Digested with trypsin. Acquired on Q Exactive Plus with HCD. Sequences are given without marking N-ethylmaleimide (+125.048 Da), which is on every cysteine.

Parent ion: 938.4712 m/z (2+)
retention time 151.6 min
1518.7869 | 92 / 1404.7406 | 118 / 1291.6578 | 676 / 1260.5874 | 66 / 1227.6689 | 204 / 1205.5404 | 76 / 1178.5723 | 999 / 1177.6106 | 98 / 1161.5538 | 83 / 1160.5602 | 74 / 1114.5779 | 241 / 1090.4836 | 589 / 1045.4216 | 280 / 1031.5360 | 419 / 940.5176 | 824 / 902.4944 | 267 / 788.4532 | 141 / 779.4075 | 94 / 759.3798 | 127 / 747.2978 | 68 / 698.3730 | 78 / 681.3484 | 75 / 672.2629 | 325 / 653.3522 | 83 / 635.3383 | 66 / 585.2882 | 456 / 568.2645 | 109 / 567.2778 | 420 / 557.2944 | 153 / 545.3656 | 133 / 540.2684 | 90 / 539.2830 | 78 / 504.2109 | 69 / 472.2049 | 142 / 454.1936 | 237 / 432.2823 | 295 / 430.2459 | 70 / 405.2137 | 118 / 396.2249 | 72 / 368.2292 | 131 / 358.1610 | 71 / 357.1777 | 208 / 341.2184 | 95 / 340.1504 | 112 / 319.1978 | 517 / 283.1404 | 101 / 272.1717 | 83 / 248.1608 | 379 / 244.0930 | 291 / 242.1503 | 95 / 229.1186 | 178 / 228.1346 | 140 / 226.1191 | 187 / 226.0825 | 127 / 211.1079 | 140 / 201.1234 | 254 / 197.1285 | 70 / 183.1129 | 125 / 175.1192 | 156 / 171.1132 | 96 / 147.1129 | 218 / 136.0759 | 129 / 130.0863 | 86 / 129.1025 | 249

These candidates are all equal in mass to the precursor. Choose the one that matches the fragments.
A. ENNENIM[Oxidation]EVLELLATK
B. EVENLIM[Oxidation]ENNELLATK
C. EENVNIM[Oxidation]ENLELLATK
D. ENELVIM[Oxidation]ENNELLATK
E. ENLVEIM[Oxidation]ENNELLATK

Candidate B, EVENLIM[Oxidation]ENNELLATK. For the b and y ions, the match counts are 7 for A, 17 for B, 8 for C, 13 for D and 14 for E.

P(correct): 99%
Assigned peaks: y10 1178.5723, y11 1291.6578, y3 319.1978, b5 585.2882, b5-H2O 567.2778, y9 1031.5360, y2 248.1608, y4 432.2823, int. EN 244.0930, y8 902.4944, a2 201.1234, y1-H2O 129.1025, y10-CH4SO 1114.5779, b4-H2O 454.1936, y1 147.1129, int. ENL 357.1777, b2 229.1186, a5 557.2944, b4 472.2049, y7 788.4532, int. NL 228.1346, b2-H2O 211.1079, y5 545.3656, int. EN-H2O 226.0825, y12 1404.7406, b3-H2O 340.1504, b5-NH3 568.2645, int. NLI 341.2184, y13 1518.7869, y1-NH3 130.0863, y10-NH3 1161.5538, b6 698.3730, b6-NH3 681.3484, y10-H2O 1160.5602, b3 358.1610, int. IM[Oxidation]EN 504.2109